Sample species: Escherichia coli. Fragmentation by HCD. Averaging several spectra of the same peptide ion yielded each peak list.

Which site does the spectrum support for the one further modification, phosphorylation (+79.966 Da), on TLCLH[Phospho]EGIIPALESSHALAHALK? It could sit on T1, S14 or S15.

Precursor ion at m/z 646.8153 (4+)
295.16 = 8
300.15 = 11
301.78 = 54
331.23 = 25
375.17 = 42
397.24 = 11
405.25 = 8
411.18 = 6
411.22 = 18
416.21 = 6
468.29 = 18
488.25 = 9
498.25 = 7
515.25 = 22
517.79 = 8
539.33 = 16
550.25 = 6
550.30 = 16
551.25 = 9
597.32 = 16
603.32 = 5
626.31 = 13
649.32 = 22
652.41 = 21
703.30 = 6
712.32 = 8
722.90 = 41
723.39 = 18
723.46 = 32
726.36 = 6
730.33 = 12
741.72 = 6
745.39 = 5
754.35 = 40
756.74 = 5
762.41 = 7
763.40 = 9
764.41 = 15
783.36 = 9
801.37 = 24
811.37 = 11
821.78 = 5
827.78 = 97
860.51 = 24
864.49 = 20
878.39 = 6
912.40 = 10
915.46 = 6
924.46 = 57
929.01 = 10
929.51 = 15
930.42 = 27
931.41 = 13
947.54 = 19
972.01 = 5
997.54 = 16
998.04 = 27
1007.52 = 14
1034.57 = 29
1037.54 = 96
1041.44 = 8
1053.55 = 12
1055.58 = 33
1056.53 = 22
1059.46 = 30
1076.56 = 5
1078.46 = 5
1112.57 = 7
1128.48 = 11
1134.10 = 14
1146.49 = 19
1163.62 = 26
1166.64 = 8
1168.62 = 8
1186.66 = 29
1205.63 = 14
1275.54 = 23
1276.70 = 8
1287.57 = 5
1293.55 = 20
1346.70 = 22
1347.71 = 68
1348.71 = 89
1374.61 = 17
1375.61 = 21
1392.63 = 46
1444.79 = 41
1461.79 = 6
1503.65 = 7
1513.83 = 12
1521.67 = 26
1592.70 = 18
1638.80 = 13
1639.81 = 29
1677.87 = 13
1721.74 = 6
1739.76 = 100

The site is T1, and the peptide is written T[Phospho]LCLH[Phospho]EGIIPALESSHALAHALK. The signal assigned to y14 2+ at 722.90, y10 at 1034.57 and y14 at 1444.79 is compatible with T1 and not with S14. On the basis of y14 2+ at 722.90, y10 at 1034.57 and y14 at 1444.79, the site that fits is T1, not S15.

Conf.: very high, 99%
Fragment annotation: 300.15 internal EGI; 331.23 y3; 411.22 internal PALE; 468.29 y4; 498.25 internal PALES; 517.79 y10 2+; 539.33 y5; 652.41 y6; 722.90 y14 2+; 723.39 y14 2+ isotope; 723.46 y7; 860.51 y8; 864.49 y17 2+; 929.01 y18 2+; 929.51 y18 2+ isotope; 931.41 b16 2+; 947.54 y9; 1034.57 y10; 1163.62 y11; 1276.70 y12; 1444.79 y14